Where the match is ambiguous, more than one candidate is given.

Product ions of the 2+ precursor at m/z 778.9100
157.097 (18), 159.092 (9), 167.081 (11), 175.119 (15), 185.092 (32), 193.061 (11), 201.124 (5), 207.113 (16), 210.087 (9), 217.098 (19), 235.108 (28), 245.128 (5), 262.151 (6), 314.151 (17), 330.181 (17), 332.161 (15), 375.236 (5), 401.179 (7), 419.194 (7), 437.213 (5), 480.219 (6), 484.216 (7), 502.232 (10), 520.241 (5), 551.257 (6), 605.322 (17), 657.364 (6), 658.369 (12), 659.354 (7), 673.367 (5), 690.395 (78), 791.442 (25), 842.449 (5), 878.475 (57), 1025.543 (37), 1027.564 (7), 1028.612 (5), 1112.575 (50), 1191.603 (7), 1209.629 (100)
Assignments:
ion	m/z
y1 +R	175.12
y2 +S	262.15
y3 +L	375.24
y6 +PAF	690.40
y7 +T	791.44
y8 +S	878.48
y9 +F	1025.54
y10 +S	1112.58
y11 +P	1209.63
y11²⁺	605.32
b2 +FS	235.11
y2-NH3	245.13
y6-NH3	673.37
b2-H2O	217.10
b3-H2O	330.18
a2	207.11
internal PS-CO	157.10
internal PS-H2O	167.08
internal PS	185.09
internal SL	201.12
internal PSF-H2O	314.15
internal PSF	332.16
internal PSFS	419.19
internal PSFST	520.24
Best hit: FSLPSFSTPAFLSR, very high, 99%
PTMs: none; Precursor error: +1.3 ppm; Matched intensity: 83%; Cleavages seen: 10 of 13; Organism: Bombyx mori; Observed mass: 1555.805 Da; Order not fixed by the main ion series: F1-S2, P9-F11

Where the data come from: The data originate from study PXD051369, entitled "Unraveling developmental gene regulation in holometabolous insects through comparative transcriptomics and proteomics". Source organism: Bombyx mori. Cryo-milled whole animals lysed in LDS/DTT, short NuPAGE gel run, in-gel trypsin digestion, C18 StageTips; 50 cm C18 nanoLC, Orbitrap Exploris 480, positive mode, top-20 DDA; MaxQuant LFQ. The sample: material: whole animal; time: egg, freshly laid (white); stage: egg. Protease used: trypsin. Which instrument and fragmentation? Orbitrap Exploris 480 and HCD.